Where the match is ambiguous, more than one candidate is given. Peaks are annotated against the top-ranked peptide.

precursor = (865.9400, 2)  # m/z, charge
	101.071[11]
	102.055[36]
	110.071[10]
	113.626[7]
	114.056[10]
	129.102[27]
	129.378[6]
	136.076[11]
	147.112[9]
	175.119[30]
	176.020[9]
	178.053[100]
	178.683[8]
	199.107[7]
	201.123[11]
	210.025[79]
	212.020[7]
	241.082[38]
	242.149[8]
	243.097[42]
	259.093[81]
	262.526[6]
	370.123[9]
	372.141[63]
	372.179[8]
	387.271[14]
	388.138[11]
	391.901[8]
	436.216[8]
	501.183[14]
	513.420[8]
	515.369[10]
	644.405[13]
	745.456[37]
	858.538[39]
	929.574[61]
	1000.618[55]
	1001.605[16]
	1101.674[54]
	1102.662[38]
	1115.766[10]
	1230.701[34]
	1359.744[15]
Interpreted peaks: E immonium at 102.055 | b1 at 114.056 | y1 at 175.119 | internal EE-H2O at 241.082 | b2 at 243.097 | internal EE at 259.093 | internal EEE-H2O at 370.123 | b3 at 372.141 | y3 at 387.271 | internal EEE at 388.138 | b4 at 501.183 | y4 at 515.369 | y5 at 644.405 | y6 at 745.456 | y7 at 858.538 | y8 at 929.574 | y9 at 1000.618 | y10 at 1101.674 | y11 at 1230.701 | y12 at 1359.744
Sequence: (ac)-AEEEETAALTEKVIR
Match probability: 90%
Not ruled out: none found
Modified residues: acetylation on the N-terminus
Calculated mass: 1729.8734 Da
Share of listed intensity explained: 62%
Source protein: Adenylate kinase 7 (AK7, Q96M32)
Neutral mass: 1729.865 Da
Residues whose order the peaks leave open: V13-I14

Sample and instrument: Species: Homo sapiens. Sample conditions: material: ejaculated spermatozoa. Enzyme: trypsin. Method used for fragmentation: HCD.